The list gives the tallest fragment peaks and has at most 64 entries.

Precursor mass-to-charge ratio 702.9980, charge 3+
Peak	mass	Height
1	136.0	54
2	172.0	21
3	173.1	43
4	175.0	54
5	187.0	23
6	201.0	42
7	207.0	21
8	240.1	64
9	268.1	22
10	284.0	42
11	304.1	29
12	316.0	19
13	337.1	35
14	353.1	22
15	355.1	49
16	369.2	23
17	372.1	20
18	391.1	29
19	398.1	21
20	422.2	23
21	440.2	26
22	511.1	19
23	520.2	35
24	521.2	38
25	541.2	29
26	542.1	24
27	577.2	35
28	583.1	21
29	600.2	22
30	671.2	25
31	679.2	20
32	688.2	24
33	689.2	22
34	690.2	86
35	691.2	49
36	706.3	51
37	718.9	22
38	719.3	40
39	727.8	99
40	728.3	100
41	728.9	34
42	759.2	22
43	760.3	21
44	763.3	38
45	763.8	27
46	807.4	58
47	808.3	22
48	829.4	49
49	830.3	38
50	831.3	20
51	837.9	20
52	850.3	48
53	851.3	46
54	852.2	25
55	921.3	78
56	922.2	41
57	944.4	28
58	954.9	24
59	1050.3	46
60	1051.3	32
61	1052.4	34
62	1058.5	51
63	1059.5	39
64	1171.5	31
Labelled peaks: 175.0 is y1, 304.1 is y2, 391.1 is y3, 520.2 is y4, 690.2 is y6, 850.3 is y7, 921.3 is y8, 1050.3 is y9, 600.2 is b6, 944.4 is b9, 837.9 is y15-H2O^2, 583.1 is b6-NH3, 187.0 is a2, 691.2 is y6 isotope, 922.2 is y8 isotope, 1051.3 is y9 isotope
Sequence: VDLSANIAC[Carbamidomethyl]LEAC[Carbamidomethyl]GIESER
Assignment confidence: secure, 98%
Formula: C85H143N25O33S2
Error: +0.0 ppm
Share of listed intensity explained: 28%
Bond coverage: 10 of 18
Protein match: Uncharacterized protein (Tery_1943, Q113X7)
Neutral mass: 2105.972 Da
Order taken from the database: V1-N6, I7-C9, G14-I15

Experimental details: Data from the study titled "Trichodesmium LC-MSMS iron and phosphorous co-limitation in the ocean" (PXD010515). Biological source: Trichodesmium erythraeum IMS101. Protease for the digest: trypsin. Data were collected on Orbitrap Fusion. MS2 resolution: low (0.5 m/z tolerance).